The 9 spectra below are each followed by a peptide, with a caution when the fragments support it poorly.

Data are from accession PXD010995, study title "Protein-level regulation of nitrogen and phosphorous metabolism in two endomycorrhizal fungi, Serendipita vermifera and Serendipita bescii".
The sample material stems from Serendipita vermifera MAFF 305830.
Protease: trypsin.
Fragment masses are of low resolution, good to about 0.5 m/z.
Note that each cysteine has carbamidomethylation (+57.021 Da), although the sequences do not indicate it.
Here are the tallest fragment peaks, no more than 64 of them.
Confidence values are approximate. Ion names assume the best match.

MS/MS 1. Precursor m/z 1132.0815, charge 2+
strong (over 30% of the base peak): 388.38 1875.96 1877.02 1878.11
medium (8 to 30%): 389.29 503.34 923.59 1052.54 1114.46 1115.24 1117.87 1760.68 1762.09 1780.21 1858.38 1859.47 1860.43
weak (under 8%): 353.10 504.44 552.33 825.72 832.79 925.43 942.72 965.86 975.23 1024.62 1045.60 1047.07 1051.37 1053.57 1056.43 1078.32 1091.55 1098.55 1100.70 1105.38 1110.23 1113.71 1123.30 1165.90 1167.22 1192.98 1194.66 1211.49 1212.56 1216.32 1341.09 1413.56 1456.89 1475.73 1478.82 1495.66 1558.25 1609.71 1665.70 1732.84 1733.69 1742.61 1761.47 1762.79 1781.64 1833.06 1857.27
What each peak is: y8 at 923.59, y9 +E at 1052.54, b8 at 942.72, b10 +GV at 1098.55, b8-NH3 at 925.43, b11-NH3 at 1194.66, y3 or b3 at 388.38, y17 or b17 at 1875.96, precursor-H2O 2+ at 1123.30, y9 isotope at 1053.57
Proposed sequence: VCQALEKIGVLEMLPDGGRR plus a sodium ion in place of a proton (+21.982 Da), site not determined (confidence 0.40)
Observed mass: 2262.148 Da

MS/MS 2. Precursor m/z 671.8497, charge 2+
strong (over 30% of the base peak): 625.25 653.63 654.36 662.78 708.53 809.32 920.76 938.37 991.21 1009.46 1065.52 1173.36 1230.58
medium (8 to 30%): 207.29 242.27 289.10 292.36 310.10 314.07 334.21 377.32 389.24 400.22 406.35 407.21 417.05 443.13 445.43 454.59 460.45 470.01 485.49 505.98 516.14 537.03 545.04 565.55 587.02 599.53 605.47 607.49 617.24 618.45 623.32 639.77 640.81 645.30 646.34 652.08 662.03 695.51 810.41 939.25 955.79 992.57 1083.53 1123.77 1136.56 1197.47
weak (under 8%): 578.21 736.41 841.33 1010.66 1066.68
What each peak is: y3 +Q(+0.98)LK at 389.24, y5 +FA at 607.49, y6 +T at 708.53, y7 +T at 809.32, y8 +E at 938.37, y8 2+ at 470.01, y9 +A at 1009.46, y10 2+ +Y at 587.02, b3 +IGY at 334.21, b7 at 736.41, b10 +FAQ(+0.98) at 1083.53, y4-NH3 at 443.13, b5-H2O at 516.14, b6-H2O at 617.24, b10-H2O at 1065.52, precursor-H2O 2+ at 662.78, y8 isotope at 939.25, b10-H2O isotope at 1066.68
Proposed sequence: IGYAETTFAQ(+0.98)LK (confidence 0.99)
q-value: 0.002
Observed mass: 1341.685 Da
Residues whose order the peaks leave open: I1-G2, F8-A9, L11-K12

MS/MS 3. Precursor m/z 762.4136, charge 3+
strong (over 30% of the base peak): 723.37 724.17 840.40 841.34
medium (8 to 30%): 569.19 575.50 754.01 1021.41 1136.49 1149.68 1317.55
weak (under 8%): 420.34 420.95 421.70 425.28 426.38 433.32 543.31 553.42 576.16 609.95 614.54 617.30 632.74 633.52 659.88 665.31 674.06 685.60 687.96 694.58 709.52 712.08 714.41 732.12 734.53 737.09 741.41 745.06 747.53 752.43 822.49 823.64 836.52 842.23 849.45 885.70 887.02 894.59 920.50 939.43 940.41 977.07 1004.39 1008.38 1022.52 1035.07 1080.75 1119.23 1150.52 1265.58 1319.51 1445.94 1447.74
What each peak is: y5 at 543.31, y6 +A at 614.54, y8 +PE at 840.40, y9 +V at 939.43, y11 +PL at 1149.68, y11 2+ at 575.50, b5 at 425.28, b8 +PTA at 694.58, b12 at 1021.41, b13 +D at 1136.49, b13 2+ at 569.19, b14 2+ +P at 617.30, b15 2+ +L at 674.06, b16 +V at 1445.94, b16 2+ at 723.37, b18 2+ +PE at 836.52, b20 2+ +AP at 920.50, b21 2+ +I at 977.07, y8 isotope at 841.34, b12 isotope at 1022.52, y11 isotope at 1150.52
Proposed sequence: KAGPAPTAGAAQDPLVPEAPIDAK (confidence 0.99)
Observed mass: 2284.219 Da
Residues whose order the peaks leave open: K1-A5, P6-A8, G9-Q12, P17-E18, D22-K24

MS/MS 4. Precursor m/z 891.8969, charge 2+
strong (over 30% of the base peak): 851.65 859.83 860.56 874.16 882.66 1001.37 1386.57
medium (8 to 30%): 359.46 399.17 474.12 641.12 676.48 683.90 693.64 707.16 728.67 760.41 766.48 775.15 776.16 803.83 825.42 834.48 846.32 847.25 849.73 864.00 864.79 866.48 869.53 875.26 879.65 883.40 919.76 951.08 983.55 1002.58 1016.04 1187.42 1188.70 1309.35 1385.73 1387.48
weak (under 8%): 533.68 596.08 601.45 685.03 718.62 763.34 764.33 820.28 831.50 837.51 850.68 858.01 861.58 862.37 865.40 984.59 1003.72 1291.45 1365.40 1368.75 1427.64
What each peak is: y4 at 474.12, y6 +SD at 676.48, y7 +S at 763.34, y9 +HT at 1001.37, y10 +W at 1187.42, y12 +PT at 1385.73, b5 at 596.08, b11 at 1309.35, y8-H2O at 846.32, b11-H2O at 1291.45, precursor-H2O 2+ at 882.66, y8-H2O isotope at 847.25
Proposed sequence: M(+15.99)SYPTWHTSSDN(+0.98)IAR (confidence 0.98)
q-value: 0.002
Observed mass: 1781.779 Da
Residues whose order the peaks leave open: M1-Y3, P4-T5, H7-T8, S10-D11, N12-R15

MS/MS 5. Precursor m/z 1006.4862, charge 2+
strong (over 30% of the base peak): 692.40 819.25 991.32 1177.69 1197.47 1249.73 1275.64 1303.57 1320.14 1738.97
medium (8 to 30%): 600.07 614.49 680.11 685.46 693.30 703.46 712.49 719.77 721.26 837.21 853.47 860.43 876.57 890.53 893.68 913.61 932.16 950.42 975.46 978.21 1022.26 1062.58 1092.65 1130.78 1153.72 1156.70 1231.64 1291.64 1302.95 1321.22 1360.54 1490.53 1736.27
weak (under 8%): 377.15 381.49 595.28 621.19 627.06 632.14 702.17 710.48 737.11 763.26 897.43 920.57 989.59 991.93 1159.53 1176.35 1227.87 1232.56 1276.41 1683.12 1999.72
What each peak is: y5 at 595.28, y6 +P at 692.40, y7 +A at 763.26, y8 +L at 876.57, y9 +D at 991.32, y10 +A at 1062.58, y11 +N at 1176.35, y12 +V at 1275.64, b3 +NFN(+0.98) at 377.15, b6 +FNV at 737.11, b8 +VN at 950.42, b11 +ADL at 1249.73, y11-NH3 at 1159.53, b5-NH3 at 621.19, b7-NH3 at 819.25, b11-H2O at 1231.64, b12-NH3 at 1303.57, y6 isotope at 693.30
Proposed sequence: NFN(+0.98)FNVVNADLAPDGFTR (confidence 0.50) / N(+0.98)FNFNVVNADLAPDGFTR (confidence 0.45)
Observed mass: 2010.958 Da

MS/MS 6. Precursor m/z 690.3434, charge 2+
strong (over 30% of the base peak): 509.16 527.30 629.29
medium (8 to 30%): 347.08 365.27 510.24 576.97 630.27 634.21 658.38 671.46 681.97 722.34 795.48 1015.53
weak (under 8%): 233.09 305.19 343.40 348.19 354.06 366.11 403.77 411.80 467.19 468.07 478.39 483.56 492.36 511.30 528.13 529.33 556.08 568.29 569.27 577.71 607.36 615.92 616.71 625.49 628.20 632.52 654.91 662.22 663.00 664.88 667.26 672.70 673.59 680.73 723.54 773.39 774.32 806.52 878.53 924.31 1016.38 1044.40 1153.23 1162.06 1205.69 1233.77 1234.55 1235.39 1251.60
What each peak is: y6 at 658.38, y7 +D at 773.39, y9 +LE at 1015.53, y10 2+ +D(+21.98) at 576.97, y11 2+ +N at 634.21, b3 +LND(+21.98) at 365.27, b4 +L at 478.39, b5 +E at 607.36, b6 +D at 722.34, b11 at 1233.77, b3-H2O at 347.08, b3 isotope at 366.11, b6 isotope at 723.54
Proposed sequence: LNDLEDALQQAK with a sodium ion in place of a proton (+21.982 Da); the site is not settled (confidence 0.90)
Observed mass: 1378.672 Da

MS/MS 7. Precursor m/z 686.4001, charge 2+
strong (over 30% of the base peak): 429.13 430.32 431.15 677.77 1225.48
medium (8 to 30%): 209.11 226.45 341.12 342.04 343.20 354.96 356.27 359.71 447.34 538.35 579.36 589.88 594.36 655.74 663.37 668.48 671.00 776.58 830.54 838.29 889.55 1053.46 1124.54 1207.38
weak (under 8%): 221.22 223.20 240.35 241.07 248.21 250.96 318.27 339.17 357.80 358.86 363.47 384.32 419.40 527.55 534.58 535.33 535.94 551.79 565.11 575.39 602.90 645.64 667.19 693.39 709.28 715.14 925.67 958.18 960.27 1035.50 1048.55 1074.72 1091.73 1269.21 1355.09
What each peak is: y2 +TK at 248.21, y4 +QA at 447.34, y6 +Q(+0.98)S at 663.37, y7 +L at 776.58, y8 +L at 889.55, b4 at 384.32, b7 +VLL at 709.28, b8 +Q(+0.98) at 838.29, b9 +S at 925.67, b10 +Q at 1053.46, b11 +A at 1124.54, b12 +T at 1225.48, y4-H2O at 429.13, y4-NH3 at 430.32, b6-NH3 at 579.36, b10-H2O at 1035.50, a4 at 356.27, precursor-H2O 2+ at 677.77, y4-NH3 isotope at 431.15
Proposed sequence: GNLVVLLQ(+0.98)SQATK (confidence 0.98)
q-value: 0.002
Observed mass: 1370.786 Da
Residues whose order the peaks leave open: G1-V4

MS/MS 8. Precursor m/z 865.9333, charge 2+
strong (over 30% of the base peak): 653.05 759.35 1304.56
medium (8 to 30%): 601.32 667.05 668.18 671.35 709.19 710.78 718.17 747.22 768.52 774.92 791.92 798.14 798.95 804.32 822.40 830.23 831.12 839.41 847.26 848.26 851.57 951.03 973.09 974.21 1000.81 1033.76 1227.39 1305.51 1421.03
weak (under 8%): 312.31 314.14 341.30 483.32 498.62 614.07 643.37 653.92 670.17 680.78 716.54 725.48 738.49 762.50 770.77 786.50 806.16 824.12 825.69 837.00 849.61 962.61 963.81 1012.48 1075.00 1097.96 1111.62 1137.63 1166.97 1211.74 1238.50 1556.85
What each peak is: y2 +HR at 312.31, y6 at 716.54, y12 at 1304.56, y12 2+ at 653.05, y14 2+ +VI at 759.35, b3 +N(+0.98)VV at 314.14, b15 at 1556.85, y12 isotope at 1305.51
Proposed sequence: N(+0.98)VVIPGADFTAFGEHR (confidence 0.65)
Observed mass: 1729.852 Da

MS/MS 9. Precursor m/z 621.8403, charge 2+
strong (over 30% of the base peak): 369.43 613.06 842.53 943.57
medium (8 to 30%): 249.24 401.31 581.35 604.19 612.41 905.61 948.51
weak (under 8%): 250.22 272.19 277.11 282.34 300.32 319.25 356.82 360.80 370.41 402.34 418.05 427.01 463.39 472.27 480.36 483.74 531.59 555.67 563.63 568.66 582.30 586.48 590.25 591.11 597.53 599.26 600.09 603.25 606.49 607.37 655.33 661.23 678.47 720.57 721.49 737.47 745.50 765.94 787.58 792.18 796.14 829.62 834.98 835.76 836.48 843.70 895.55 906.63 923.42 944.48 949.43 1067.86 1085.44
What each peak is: y3 +SGR at 319.25, y5 +YV at 581.35, y6 +R at 737.47, y6 2+ at 369.43, b2 +YI at 277.11, b5 +IDR at 661.23, b7 +YV at 923.42, y4-NH3 at 401.31, y8-NH3 at 948.51, b7-H2O at 905.61, a2 at 249.24, precursor-H2O 2+ at 612.41, y4-NH3 isotope at 402.34, y5 isotope at 582.30, b7-H2O isotope at 906.63, y8-NH3 isotope at 949.43
Proposed sequence: YIIDRYVSGR isolated at M+1 (confidence 0.99)
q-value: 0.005
Observed mass: 1241.666 Da (M+1 peak)
Residues whose order the peaks leave open: Y1-I2, I3-D4, Y6-V7, S8-R10